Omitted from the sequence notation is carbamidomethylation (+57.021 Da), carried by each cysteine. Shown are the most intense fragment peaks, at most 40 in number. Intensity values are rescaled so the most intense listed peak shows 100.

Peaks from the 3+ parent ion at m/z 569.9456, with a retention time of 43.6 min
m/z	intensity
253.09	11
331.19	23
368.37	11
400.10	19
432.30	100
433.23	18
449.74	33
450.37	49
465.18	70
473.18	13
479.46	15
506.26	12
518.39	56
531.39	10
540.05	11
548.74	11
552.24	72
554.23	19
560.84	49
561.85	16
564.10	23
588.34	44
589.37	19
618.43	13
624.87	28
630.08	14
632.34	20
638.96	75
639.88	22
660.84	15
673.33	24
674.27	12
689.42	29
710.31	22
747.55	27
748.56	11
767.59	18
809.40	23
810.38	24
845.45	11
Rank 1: TLEEVTGDQM(+15.99)GVTGVR
Probability correct: 99%
PTMs: oxidation on M10 | Molecular formula: C69H118N20O28S | Precursor error: +0.3 ppm | Backbone bonds with an ion: 10 of 15 | Source protein: Thioredoxin reductase (trxB, P0A9P5) | Residues: 207-222 | Order not shown by the fragments: T1-L2, V5-T6, G7-D8, G14-V15
Peak assignments:
331.19 y(3)
368.37 y(7)^2
432.30 y(4)
433.23 y(4) M+1
473.18 b(4)
518.39 y(10)^2
531.39 y(5)
554.23 b(5)-18
560.84 b(10)^2
564.10 precursor-18^3
588.34 y(6)
618.43 y(12)^2
638.96 b(12)^2
673.33 b(6)
674.27 b(6) M+1
689.42 b(13)^2
747.55 y(14)^2
767.59 b(15)^2
845.45 b(8)

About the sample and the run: Taxon: Escherichia coli. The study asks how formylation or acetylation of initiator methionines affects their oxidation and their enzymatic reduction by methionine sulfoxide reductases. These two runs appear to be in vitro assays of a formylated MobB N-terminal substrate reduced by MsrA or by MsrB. Conditions of this sample: method: C18 nanoLC, Orbitrap Fusion Lumos, positive mode, DDA CID. Protease for the digest: trypsin. Fragmentation used: CID. Fragment m/z values are accurate only to about 0.5.